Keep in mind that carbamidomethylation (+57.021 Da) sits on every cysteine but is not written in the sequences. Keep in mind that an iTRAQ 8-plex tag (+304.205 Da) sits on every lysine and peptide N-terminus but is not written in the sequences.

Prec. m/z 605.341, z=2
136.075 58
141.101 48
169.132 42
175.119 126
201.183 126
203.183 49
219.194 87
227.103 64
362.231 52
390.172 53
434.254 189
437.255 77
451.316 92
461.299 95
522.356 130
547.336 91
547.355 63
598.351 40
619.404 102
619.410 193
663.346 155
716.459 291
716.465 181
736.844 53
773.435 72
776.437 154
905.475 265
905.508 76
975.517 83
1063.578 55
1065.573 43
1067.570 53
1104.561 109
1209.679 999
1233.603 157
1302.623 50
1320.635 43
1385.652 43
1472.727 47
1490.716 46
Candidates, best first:
1. ELPEYVR (98%)
PTMs: only the fixed ones
Formula: C48[13C]7H88N13[15N]O16
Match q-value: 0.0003
Protein match: Lectin (Ahy_B09g098987, A0A444XSL0)
Location: 224-230
Identified fragments:
136.075: imm Y
175.119: y1
434.254: b1
437.255: y3
547.336: b2
663.346: y5
773.435: b4
776.437: y6
1209.679: precursor
Another precursor seems to contribute: GVHTFEEESTSPVPPAK/4 at m/z 605.83, with y1 451.316, b2 461.299, y2 522.356, y3 619.410, y4 716.459, b6 975.517, b7 1104.561, b8 1233.603, b9 1320.635

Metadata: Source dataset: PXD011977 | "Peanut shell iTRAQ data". The sample is from Arachis hypogaea. Conditions of this sample: run type: fraction series; material: shell; extract: high-pH reversed-phase peptide fraction; itraq channels: mixed treatment conditions. Digestion enzyme: trypsin. The data come from TripleTOF 5600.